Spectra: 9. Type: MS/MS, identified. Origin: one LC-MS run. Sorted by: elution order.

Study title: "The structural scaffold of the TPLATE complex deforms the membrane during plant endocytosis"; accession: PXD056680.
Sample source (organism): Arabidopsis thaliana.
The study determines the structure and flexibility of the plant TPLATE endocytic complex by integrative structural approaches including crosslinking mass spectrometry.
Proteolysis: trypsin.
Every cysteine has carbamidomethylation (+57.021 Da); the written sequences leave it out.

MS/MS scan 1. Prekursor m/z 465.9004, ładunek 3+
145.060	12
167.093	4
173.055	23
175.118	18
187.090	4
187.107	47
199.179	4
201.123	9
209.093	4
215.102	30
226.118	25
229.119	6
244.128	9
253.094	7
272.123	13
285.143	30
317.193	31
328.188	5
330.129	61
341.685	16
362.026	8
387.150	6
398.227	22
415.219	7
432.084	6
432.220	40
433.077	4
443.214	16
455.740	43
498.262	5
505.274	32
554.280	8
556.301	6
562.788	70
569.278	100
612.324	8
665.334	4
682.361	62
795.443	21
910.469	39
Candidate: DGVDVDLLHDAAR, 0.99
Modified residues: none
Neutral mass: 1394.679 Da
Order taken from the database: D1-G2
Interpreted peaks:
145.060 → a2
173.055 → b2
175.118 → y1
187.107 → VD-28 internal
201.123 → DL-28 internal
215.102 → VD internal
229.119 → DL internal
244.128 → a3
253.094 → HD internal
272.123 → b3
285.143 → y5^2
317.193 → y3
328.188 → VDL internal
330.129 → DVD internal
341.685 → y6^2
387.150 → b4
398.227 → y7^2
432.220 → y4
443.214 → DVDL internal
455.740 → y8^2
505.274 → y9^2
562.788 → y10^2
569.278 → y5
612.324 → y11^2
665.334 → y6-17
682.361 → y6
795.443 → y7
910.469 → y8

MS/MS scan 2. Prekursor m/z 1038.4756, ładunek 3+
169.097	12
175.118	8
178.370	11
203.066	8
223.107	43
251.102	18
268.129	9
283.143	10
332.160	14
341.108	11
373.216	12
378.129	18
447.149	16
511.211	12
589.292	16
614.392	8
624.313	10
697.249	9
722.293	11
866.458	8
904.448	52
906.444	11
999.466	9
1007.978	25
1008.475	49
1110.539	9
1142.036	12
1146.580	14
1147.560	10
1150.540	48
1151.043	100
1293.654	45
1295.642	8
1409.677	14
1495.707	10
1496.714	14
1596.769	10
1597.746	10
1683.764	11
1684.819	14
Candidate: SYFDDSVPSTPAYSTSDFGGKPFASETPR, 0.90
Modified residues: none
Neutral mass: 3112.405 Da
Order taken from the database: S1-Y2, F3-V7, P8-T10, P11-S14, S16-D17, G19-K21, P22-A24, S25-E26, T27-P28
Interpreted peaks:
169.097 → PA internal
175.118 → y1
203.066 → DS internal
223.107 → a2
251.102 → b2
332.160 → PAY internal
373.216 → y3
378.129 → FDD internal
589.292 → y5
697.249 → b6-18
904.448 → y8
999.466 → y19-17^2
1007.978 → y19^2
1008.475 → y19^2 13C
1142.036 → y22-17^2
1146.580 → y11
1150.540 → y22^2
1151.043 → y22^2 13C
1293.654 → y12
1495.707 → y14
1496.714 → y14 13C
1596.769 → y15

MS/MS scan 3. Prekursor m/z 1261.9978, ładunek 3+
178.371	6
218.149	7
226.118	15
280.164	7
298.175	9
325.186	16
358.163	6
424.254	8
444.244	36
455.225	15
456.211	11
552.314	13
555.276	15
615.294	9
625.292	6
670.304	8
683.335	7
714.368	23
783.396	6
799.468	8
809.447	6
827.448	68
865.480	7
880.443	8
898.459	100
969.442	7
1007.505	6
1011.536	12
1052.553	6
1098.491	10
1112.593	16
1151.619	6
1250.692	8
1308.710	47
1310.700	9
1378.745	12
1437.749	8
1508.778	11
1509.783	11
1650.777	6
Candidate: KEVEEVIPQVVQPTEQVDEVAEPVTIPTQQPEAK, 0.90
Modified residues: none
Neutral mass: 3782.972 Da
Order taken from the database: K1-E5, P8-Q9, P13-V20, P23-V24, P27-Q30, P31-E32, A33-K34
Interpreted peaks:
218.149 → y2
226.118 → PQ internal
280.164 → PVT-18 internal
298.175 → PVT internal
325.186 → PQV internal
424.254 → PQVV internal
444.244 → y4
455.225 → PTQQ internal
552.314 → PQVVQ internal
555.276 → y5-17
615.294 → b5
670.304 → PTEQVD internal
683.335 → y6-17
714.368 → b6
783.396 → y7-18
809.447 → b7-18
827.448 → b7
880.443 → y8-18
898.459 → y8
1011.536 → y9
1052.553 → b9
1112.593 → y10
1151.619 → b10
1250.692 → b11
1308.710 → y12
1378.745 → b12
1437.749 → y13
1508.778 → y14
1509.783 → y14 13C

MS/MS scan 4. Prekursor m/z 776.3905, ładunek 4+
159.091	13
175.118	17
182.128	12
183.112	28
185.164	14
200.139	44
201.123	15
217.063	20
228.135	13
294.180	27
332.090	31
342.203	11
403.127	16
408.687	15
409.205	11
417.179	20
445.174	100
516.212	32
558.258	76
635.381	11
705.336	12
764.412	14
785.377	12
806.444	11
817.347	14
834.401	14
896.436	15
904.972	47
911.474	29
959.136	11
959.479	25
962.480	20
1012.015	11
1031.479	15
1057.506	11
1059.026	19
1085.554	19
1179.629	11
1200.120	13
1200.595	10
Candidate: QVPDHQEVFVDPSRDESLIFELLDFK, 0.90
Modified residues: none
Neutral mass: 3101.533 Da
Order taken from the database: Q1-V2, P3-Q6, E7-V8, P12-I19, F25-K26
Interpreted peaks:
200.139 → a2
228.135 → b2
294.180 → y2
342.203 → LLD internal
408.687 → b7-18^2
409.205 → y3
635.381 → y5
705.336 → b6
764.412 → y6
817.347 → b7-17
904.972 → y15^2
911.474 → y7
959.136 → y24^3
959.479 → y24^3 13C
962.480 → y16^2
1012.015 → y17^2
1031.479 → b18-17^2
1085.554 → y18^2

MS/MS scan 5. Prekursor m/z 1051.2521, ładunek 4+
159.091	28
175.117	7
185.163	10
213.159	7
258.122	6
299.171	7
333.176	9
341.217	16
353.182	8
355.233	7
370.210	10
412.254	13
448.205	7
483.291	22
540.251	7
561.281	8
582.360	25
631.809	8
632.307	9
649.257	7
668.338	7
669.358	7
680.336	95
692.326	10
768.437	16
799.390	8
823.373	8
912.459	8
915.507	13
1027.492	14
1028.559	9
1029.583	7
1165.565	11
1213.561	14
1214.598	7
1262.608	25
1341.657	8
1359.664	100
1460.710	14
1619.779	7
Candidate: LVQAAVWFLGENANYAASEYAWESATPPGTALMMLDADK, 0.90
Modified residues: none
Neutral mass: 4200.979 Da
Order taken from the database: L1-V2, L9-A25, G29-L32, M34-L35, A37-K39
Interpreted peaks:
159.091 → immonium W
185.163 → a2
213.159 → b2
258.122 → AW internal
299.171 → VQA internal
333.176 → y3
341.217 → b3
353.182 → TPPG internal
370.210 → VQAA internal
412.254 → b4
448.205 → y4
483.291 → b5
582.360 → b6
631.809 → y12^2
632.307 → y12^2 13C
680.336 → y13^2
692.326 → y6
768.437 → b7
823.373 → y7
915.507 → b8
1165.565 → y11
1262.608 → y12
1341.657 → y13-18
1359.664 → y13
1460.710 → y14

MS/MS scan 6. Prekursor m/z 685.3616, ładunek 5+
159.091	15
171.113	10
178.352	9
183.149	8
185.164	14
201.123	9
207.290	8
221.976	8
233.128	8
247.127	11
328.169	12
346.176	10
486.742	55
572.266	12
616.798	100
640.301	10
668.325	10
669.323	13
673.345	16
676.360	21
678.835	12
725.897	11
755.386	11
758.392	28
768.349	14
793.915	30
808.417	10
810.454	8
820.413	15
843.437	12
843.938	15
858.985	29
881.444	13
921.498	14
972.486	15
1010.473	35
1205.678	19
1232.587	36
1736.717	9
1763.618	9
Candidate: ADTTHIEIEPFTILGVVAGLIPYPHHNQSPR, 0.90
Modified residues: none
Neutral mass: 3421.772 Da
Order taken from the database: A1-E7, P10-L14, G15-V16, G19-L20, P22-Y23, P24-R31
Interpreted peaks:
171.113 → LG internal
346.176 → PFT internal
486.742 → y8^2
616.798 → y10^2
669.323 → b12-18^2
673.345 → y11^2
758.392 → y13^2
768.349 → b7
793.915 → y14^2
843.437 → y15^2
843.938 → y15^2 13C
881.444 → b8
921.498 → y17^2
972.486 → y8
1010.473 → b9
1232.587 → y10

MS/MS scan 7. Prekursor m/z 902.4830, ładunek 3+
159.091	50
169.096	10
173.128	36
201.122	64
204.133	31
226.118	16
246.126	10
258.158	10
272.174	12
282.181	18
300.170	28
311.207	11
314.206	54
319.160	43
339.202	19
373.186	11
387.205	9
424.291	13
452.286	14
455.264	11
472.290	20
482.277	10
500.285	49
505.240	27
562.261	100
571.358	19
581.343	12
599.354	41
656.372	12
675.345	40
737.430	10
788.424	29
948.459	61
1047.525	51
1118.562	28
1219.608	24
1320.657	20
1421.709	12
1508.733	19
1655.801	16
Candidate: SLLWVGPALLFSTTTAVCLLGWDGK, 0.99
Modified residues: only the fixed ones
Neutral mass: 2704.427 Da
Order taken from the database: S1-L2, P7-L10, G24-K25
Interpreted peaks:
159.091 → immonium W
169.096 → PA internal
173.128 → a2
201.122 → b2
204.133 → y2
226.118 → GPA internal
272.174 → LW-28 internal
282.181 → PAL internal
300.170 → LW internal
314.206 → b3
319.160 → y3
339.202 → GPAL internal
373.186 → VCL internal
387.205 → CLL internal
472.290 → a4
482.277 → b4-18
500.285 → b4
505.240 → y4
562.261 → y5
571.358 → a5
581.343 → b5-18
599.354 → b5
656.372 → b6
675.345 → y6
788.424 → y7
948.459 → y8
1047.525 → y9
1118.562 → y10
1219.608 → y11
1320.657 → y12
1421.709 → y13
1508.733 → y14
1655.801 → y15

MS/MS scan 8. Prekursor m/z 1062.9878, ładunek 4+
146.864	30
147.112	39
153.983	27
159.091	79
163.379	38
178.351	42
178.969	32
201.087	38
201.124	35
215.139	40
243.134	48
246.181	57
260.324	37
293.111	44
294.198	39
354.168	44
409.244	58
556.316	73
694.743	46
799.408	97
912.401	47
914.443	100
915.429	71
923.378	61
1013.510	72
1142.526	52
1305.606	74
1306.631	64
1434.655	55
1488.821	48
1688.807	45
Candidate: FGTALYDFTAGGDDELNLTAEEELEIEYEVDGWFYVK, 0.90
Modified residues: none
Neutral mass: 4247.922 Da
Order taken from the database: F1-F8, T9-I26, Y28-E29, G32-W33
Interpreted peaks:
147.112 → y1
159.091 → immonium W
201.087 → AE internal
215.139 → LT internal
243.134 → EL internal
246.181 → y2
293.111 → EY internal
409.244 → y3
556.316 → y4
799.408 → y6
914.443 → y7
915.429 → b8
1013.510 → y8
1305.606 → y10
1434.655 → y11

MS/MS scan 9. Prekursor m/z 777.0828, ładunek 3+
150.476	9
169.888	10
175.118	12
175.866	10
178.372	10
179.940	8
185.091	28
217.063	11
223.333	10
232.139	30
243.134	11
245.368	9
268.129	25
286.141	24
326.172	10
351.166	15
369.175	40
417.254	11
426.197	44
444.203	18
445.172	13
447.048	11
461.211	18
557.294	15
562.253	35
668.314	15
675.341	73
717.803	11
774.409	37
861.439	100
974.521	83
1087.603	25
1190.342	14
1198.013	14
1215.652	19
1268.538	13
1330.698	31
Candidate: [Acetyl]-AATTGLETLVDQIISVITNDGR, 0.99
Modified residues: acetylation on the N-terminus
Neutral mass: 2328.227 Da
Order taken from the database: A1-A2, T4-G5, E7-V10, N19-D20
Interpreted peaks:
175.118 → y1
185.091 → b2
232.139 → y2
243.134 → LE internal
268.129 → b3-18
286.141 → b3
369.175 → b4-18
426.197 → b5-18
444.203 → b5
461.211 → y4
557.294 → b6
562.253 → y5
668.314 → b7-18
675.341 → y6
774.409 → y7
861.439 → y8
974.521 → y9
1087.603 → y10
1215.652 → y11
1330.698 → y12